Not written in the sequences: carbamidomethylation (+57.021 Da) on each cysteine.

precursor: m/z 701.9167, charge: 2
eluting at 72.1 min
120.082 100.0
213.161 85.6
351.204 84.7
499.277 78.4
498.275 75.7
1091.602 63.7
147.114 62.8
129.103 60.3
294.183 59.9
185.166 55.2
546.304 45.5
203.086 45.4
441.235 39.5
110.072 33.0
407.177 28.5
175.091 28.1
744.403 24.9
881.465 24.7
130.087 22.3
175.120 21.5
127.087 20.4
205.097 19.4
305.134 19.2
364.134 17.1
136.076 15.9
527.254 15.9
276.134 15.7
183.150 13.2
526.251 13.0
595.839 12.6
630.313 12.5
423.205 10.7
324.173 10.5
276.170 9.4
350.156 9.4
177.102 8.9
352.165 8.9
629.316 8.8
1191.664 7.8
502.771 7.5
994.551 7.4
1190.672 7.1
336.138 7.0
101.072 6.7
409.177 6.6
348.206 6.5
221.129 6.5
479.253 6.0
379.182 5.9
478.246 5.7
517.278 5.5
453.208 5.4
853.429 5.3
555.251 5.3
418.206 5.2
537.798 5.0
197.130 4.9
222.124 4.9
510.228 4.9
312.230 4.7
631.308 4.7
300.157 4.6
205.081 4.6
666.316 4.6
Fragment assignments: imm. H = 110.072, y1 = 175.120, a2 = 185.166, b2 = 213.161, b3 = 312.230, int. PIH = 348.206, y3 = 418.206, y7 2+ = 441.235, y4 = 517.278, y9 2+ = 546.304, y10 2+ = 595.839, y6 = 744.403, y7 = 881.465, y8 = 994.551, y9 = 1091.602, y10 = 1190.672
Candidate sequences:
#1 VIVPIHNLVNER (99%)
Mass error: +6.8 ppm | Backbone bonds with an ion: 8 of 11 | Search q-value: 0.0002 | Protein's organism: Candida albicans | Observed mass: 1401.819 Da | Order not fixed by the main ion series: V1-I2, N7-L8, N10-E11

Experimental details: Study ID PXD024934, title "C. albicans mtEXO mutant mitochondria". Species sampled: Candida albicans. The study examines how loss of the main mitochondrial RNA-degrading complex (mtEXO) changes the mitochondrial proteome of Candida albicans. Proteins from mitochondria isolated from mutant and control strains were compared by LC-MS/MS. Recorded for this sample: material: isolated mitochondria; extract: FASP trypsin digest. Proteins were cut into peptides with trypsin. Fragmentation was carried out by HCD, with LTQ Orbitrap Elite as the instrument.